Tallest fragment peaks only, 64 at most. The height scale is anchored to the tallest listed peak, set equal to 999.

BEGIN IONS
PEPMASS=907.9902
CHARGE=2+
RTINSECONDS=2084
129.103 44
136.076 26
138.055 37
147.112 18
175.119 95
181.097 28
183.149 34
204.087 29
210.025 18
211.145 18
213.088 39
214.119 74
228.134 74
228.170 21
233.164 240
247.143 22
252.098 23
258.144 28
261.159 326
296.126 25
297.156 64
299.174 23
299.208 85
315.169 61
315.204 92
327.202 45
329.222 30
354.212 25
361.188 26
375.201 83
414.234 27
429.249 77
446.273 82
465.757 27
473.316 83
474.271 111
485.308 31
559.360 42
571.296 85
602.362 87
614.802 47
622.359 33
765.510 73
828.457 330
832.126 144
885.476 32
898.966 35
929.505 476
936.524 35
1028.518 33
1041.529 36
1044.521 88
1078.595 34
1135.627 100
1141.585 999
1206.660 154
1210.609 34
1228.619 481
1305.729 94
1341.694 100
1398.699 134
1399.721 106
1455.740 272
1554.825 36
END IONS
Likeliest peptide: IFVGGLSPDTPEEK[+57.0215]IR [0.70]
Measured neutral mass: 1813.966 Da
Explained peaks:
ion	m/z
y1	175.119
internal PD	213.088
internal VGG	214.119
internal GGL	228.134
a2	233.164
internal FV	247.143
internal GLS	258.144
b2	261.159
internal EK[+57.0215]-H2O	297.156
internal K[+57.0215]I	299.208
internal EK[+57.0215]	315.169
internal VGGL	327.202
internal FVGG	361.188
a5	446.273
y3	473.316
b5	474.271
y9²⁺	571.296
y4	602.362
y6	828.457
y7	929.505
y8	1044.521
y9	1141.585
y10-H2O	1210.609
y10	1228.619
y11	1341.694
y13	1455.740
y14	1554.825

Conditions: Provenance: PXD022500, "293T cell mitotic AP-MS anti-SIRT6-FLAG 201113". Sampled organism(s): Homo sapiens. Conditions of this sample: strain: HEK293T; material: cells; treatment: paclitaxel (mitotic arrest); time: mitosis; medium: DMEM with 10% fetal bovine serum; extract: anti-FLAG immunoprecipitation, in-gel digest. Digestion was done with trypsin. Instrument used: Q Exactive HF. Fragmentation used: HCD.